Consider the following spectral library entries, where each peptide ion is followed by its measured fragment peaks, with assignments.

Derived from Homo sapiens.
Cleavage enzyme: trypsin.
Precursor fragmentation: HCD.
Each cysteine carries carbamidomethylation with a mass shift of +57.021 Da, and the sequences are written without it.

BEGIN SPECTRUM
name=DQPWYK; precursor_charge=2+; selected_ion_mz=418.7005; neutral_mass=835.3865
m/z:110.07 y:327
m/z:113.75 y:336
m/z:125.07 y:482
m/z:129.07 y:458
m/z:129.10 y:3936 annotation:y1-H2O
m/z:130.09 y:1174 annotation:y1-NH3
m/z:131.29 y:379
m/z:133.06 y:10000
m/z:136.08 y:670 annotation:imm Y
m/z:139.13 y:381
m/z:147.11 y:1169 annotation:y1
m/z:149.02 y:6665
m/z:154.17 y:427
m/z:159.09 y:789 annotation:imm W
m/z:175.12 y:2294
m/z:184.07 y:589
m/z:186.85 y:452
m/z:187.14 y:483
m/z:201.12 y:525
m/z:209.06 y:1002
m/z:210.96 y:555
m/z:216.10 y:561 annotation:a2
m/z:226.08 y:1068 annotation:b2-H2O
m/z:227.07 y:2944 annotation:b2-NH3
m/z:228.80 y:505
m/z:231.11 y:473
m/z:244.09 y:2781 annotation:b2
m/z:244.17 y:1150
m/z:256.14 y:3196
m/z:284.01 y:1215
m/z:284.14 y:5825
m/z:310.18 y:5283 annotation:y2
m/z:310.21 y:814
m/z:322.16 y:608
m/z:386.24 y:1115
m/z:396.19 y:595
m/z:403.53 y:646
m/z:409.88 y:613
m/z:447.20 y:999 annotation:internal PWY
m/z:469.02 y:614
m/z:493.71 y:687
m/z:496.26 y:2703 annotation:y3
m/z:497.27 y:634
m/z:593.31 y:9639 annotation:y4
m/z:704.34 y:866 annotation:y5-NH3
m/z:728.43 y:743
END SPECTRUM
Est. probability: 0.95

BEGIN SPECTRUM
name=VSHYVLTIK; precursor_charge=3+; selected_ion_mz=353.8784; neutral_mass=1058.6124
m/z:110.07 y:3484 annotation:imm H
m/z:120.08 y:4120
m/z:129.10 y:4954 annotation:y1-H2O
m/z:130.09 y:4097 annotation:y1-NH3
m/z:136.08 y:3520 annotation:imm Y
m/z:147.11 y:7073 annotation:y1
m/z:152.08 y:711
m/z:157.13 y:2221
m/z:175.12 y:1820
m/z:179.09 y:669
m/z:184.02 y:1199
m/z:185.13 y:616
m/z:187.14 y:2109
m/z:195.09 y:837
m/z:197.10 y:1894
m/z:199.18 y:2024
m/z:201.12 y:640
m/z:207.09 y:667
m/z:208.07 y:1763
m/z:215.14 y:945
m/z:217.13 y:977
m/z:225.10 y:10000
m/z:227.17 y:634
m/z:235.14 y:610
m/z:260.20 y:3075 annotation:y2
m/z:261.16 y:1538
m/z:263.14 y:626
m/z:268.98 y:680
m/z:279.66 y:2862
m/z:285.01 y:6512
m/z:297.18 y:1754
m/z:299.69 y:716
m/z:301.13 y:770
m/z:306.16 y:1061 annotation:b3-H2O
m/z:312.18 y:714
m/z:324.17 y:2228 annotation:b3
m/z:330.92 y:1221
m/z:344.21 y:641
m/z:360.20 y:734
m/z:361.25 y:3465 annotation:y3
m/z:373.08 y:636
m/z:385.26 y:1231
m/z:388.16 y:3902 annotation:internal SHY
m/z:408.23 y:976
m/z:409.23 y:1584
m/z:437.26 y:2612 annotation:y7++
m/z:456.29 y:1226
m/z:459.23 y:1967 annotation:a4
m/z:461.24 y:623
m/z:474.33 y:2650 annotation:y4
m/z:477.27 y:779 annotation:internal YVLT
m/z:480.78 y:3931 annotation:y8++
m/z:487.23 y:4228 annotation:b4
m/z:521.31 y:1894
m/z:559.35 y:1420
m/z:573.40 y:2045 annotation:y5
m/z:586.30 y:1375 annotation:b5
m/z:593.35 y:2150
m/z:600.31 y:1190
m/z:608.31 y:933
m/z:616.38 y:709
m/z:683.35 y:1864
m/z:701.36 y:964
m/z:736.46 y:6186 annotation:y6
END SPECTRUM
Est. probability: 0.99